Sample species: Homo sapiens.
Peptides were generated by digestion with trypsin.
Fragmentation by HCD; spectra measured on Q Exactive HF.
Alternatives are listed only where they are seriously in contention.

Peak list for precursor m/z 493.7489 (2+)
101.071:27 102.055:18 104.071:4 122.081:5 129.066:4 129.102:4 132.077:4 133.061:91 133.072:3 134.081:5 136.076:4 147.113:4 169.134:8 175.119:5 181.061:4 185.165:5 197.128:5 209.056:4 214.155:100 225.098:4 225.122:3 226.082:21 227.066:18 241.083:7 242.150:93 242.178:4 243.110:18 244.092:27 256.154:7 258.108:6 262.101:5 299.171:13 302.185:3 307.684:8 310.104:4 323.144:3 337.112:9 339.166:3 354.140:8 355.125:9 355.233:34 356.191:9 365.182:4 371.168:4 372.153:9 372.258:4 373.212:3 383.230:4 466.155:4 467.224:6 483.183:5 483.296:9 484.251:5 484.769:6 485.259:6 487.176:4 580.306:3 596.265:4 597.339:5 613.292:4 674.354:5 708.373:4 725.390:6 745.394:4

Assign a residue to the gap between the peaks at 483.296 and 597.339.
The residue mass of asparagine (N) is 114.043, which matches the gap of 114.043.

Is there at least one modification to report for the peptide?
Yes. Modification entry: carbamidomethylation on the N-terminus.

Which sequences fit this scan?
[+57.0215]-AILQNQEN, probability 90%

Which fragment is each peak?
101.071 [a1], 102.055 [immonium E], 129.066 [b1], 133.061 [y1], 214.155 [a2], 242.150 [b2], 243.110 [internal-QN], 244.092 [y2-H2O], 258.108 [internal-QE], 262.101 [y2], 355.233 [b3], 356.191 [internal-LQN], 371.168 [internal-QNQ], 372.153 [y3-H2O], 483.296 [b4], 484.251 [internal-LQNQ], 487.176 [y4-NH3], 580.306 [b5-NH3], 597.339 [b5], 708.373 [b6-NH3], 725.390 [b6]

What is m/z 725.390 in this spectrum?
The peak at m/z 725.390 comes from b6, that is, the first 6 residues (AILQNQ), charge 1+.

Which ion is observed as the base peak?
mz=214.155; ion=a2; description=the first 2 residues (AI), charge 1+, minus CO